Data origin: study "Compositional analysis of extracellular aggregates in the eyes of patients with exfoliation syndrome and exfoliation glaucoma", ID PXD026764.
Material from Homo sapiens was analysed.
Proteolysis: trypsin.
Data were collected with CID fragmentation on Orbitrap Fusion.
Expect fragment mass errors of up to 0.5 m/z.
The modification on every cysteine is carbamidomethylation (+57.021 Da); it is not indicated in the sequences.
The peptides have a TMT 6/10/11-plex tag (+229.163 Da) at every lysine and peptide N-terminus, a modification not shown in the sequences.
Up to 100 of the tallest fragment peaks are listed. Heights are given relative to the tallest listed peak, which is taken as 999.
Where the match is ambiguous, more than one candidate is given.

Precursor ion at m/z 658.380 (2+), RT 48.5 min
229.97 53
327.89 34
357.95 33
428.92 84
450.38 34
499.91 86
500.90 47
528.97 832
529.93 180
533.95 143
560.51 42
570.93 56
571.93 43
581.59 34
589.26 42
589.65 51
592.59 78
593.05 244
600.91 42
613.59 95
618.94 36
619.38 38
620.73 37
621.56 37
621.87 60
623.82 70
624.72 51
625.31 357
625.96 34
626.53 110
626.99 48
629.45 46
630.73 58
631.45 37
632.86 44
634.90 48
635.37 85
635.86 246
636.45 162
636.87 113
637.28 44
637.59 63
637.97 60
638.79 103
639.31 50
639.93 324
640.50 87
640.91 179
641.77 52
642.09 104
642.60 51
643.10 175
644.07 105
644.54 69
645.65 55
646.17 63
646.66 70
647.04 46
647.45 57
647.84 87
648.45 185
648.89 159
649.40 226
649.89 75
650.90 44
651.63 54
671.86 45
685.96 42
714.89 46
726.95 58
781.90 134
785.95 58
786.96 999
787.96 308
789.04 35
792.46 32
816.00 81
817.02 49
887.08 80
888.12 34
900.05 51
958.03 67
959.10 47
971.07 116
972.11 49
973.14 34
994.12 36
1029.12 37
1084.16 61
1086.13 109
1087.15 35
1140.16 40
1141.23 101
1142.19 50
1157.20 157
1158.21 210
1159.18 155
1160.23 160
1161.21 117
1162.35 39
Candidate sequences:
  GAAATADLALGR (almost certain, 98%)
Modifications: only the fixed ones
Elemental formula: C53[13C]4H99N16[15N]O18
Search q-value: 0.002
Protein match: Laminin subunit beta-2 (LAMB2, P55268)
Position in protein: 1444-1455
Protein's organism: Homo sapiens
Observed mass: 1314.745 Da
Specificity: one end was not made by the enzyme
Residues whose order the peaks leave open: G1-A3, A6-D7
Peak annotations:
528.97: y5
816.00: y8
887.08: y9
428.92: b3
499.91: b4
600.91: b5
786.96: b7
900.05: b8
971.07: b9
1084.16: b10
1141.23: b11
327.89: y3-NH3
626.99: y6-NH3
648.89: precursor-H2O++
529.93: y5 iso1
787.96: b7 iso1
817.02: y8 iso1
888.12: y9 iso1
972.11: b9 iso1
1142.19: b11 iso1